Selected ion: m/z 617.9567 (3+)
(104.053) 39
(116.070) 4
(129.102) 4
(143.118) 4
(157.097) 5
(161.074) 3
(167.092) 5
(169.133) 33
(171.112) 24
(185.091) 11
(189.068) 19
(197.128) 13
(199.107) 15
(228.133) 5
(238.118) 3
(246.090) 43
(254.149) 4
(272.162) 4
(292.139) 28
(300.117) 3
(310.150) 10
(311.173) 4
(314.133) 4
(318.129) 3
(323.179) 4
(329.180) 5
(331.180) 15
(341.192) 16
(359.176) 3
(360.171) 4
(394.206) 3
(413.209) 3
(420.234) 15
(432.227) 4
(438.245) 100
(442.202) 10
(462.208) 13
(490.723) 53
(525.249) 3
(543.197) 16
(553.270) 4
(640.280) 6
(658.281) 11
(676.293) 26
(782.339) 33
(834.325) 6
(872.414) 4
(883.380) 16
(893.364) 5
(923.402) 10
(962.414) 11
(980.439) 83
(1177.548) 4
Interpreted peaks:
- y(2) +H[Carbamidomethyl]K, 341.192
- y(3) +P, 438.245
- y(4) +D, 553.270
- y(7) +GGD, 782.339
- y(8) +T, 883.380
- y(8)(2+), 442.202
- y(9) +P, 980.439
- y(9)(2+), 490.723
- b(2) +MG, 189.068
- b(3) +G, 246.090
- b(4) +L, 359.176
- b(7) +TTD, 676.293
- b(9) +PV, 872.414
- y(1)-H2O, 129.102
- y(2)-H2O, 323.179
- y(3)-H2O, 420.234
- b(7)-H2O, 658.281
- a(2), 161.074
- a(4), 331.180
- int. GL-CO, 143.118
- int. PV-CO, 169.133
- int. GL, 171.112
- int. PV, 197.128
- int. PT, 199.107
- int. GGL, 228.133
- int. PH[Carbamidomethyl], 292.139
- int. TTD-H2O, 300.117
- int. TDP, 314.133
- int. TTD, 318.129
- int. GGLT, 329.180
- immonium M, 104.053
Peptide matches: {"MGGLTTDPVPTGGDDPH[Carbamidomethyl]K": 0.75}
Precursor neutral mass: 1850.848 Da

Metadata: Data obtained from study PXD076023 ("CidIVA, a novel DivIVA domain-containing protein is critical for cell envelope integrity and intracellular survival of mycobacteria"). The sample was digested using trypsin. The measurements used orbitrap as the mass spectrometer and HCD for fragmentation.